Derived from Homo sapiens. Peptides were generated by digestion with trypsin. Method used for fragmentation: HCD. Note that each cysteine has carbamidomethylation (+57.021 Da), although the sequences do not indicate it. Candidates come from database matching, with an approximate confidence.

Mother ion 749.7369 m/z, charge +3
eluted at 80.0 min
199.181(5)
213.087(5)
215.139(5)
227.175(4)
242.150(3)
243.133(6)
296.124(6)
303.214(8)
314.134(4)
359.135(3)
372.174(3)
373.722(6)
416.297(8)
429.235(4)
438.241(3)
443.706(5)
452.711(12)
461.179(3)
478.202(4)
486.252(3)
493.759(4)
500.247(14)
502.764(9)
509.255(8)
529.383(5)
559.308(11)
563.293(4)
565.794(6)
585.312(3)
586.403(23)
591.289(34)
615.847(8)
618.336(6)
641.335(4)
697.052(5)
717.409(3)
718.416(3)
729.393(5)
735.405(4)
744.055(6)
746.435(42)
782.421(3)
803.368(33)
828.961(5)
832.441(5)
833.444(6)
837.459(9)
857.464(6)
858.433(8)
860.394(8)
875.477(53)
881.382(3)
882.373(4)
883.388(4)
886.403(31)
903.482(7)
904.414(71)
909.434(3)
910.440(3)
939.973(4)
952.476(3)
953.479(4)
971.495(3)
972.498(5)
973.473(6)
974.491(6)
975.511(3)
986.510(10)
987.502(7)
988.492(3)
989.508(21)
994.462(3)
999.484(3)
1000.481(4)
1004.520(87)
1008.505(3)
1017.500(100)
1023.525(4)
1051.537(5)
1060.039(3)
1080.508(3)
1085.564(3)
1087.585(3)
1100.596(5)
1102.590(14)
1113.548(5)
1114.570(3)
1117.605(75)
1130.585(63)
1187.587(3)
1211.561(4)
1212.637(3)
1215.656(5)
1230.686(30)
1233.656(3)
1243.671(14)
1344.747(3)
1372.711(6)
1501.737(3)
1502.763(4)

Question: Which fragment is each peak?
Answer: {"y2 +RK": 303.214, "y3 +L": 416.297, "y4 +L": 529.383, "y5 +G": 586.403, "y6 +C": 746.435, "y6++": 373.722, "y7 +E": 875.477, "y7++": 438.241, "y8 +E": 1004.520, "y8++": 502.764, "y9 +L": 1117.605, "y9++": 559.308, "y10 +L": 1230.686, "y10++": 615.847, "y14++": 828.961, "y17+++ +RYL": 697.052, "b3 +(+43.01)-DRY": 478.202, "b4 +L": 591.289, "b6 +PD": 803.368, "b7 +T": 904.414, "b7++": 452.711, "b8 +L": 1017.500, "b8++": 509.255, "b9 +L": 1130.585, "b9++": 565.794, "b10 +L": 1243.671, "b11 +E": 1372.711, "y7-H2O": 857.464, "y7-H2O++": 429.235, "y8-H2O": 986.510, "y8-NH3": 987.502, "y8-H2O++": 493.759, "b3-NH3": 461.179, "b7-H2O": 886.403, "b7-H2O++": 443.706, "b8-H2O": 999.484, "b8-NH3": 1000.481, "b8-H2O++": 500.247, "b9-NH3": 1113.548, "a4": 563.293, "a8": 989.508, "a9": 1102.590, "parent-NH3+++": 744.055, "LL-CO internal": 199.181, "PD internal": 213.087, "TL internal": 215.139, "LL internal": 227.175, "LE internal": 243.133, "PDT-H2O internal": 296.124, "PDT internal": 314.134, "LEE internal": 372.174}

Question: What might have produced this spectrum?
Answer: (+43.01)-DRYLPDTLLLEECGLLRK (good, 90%)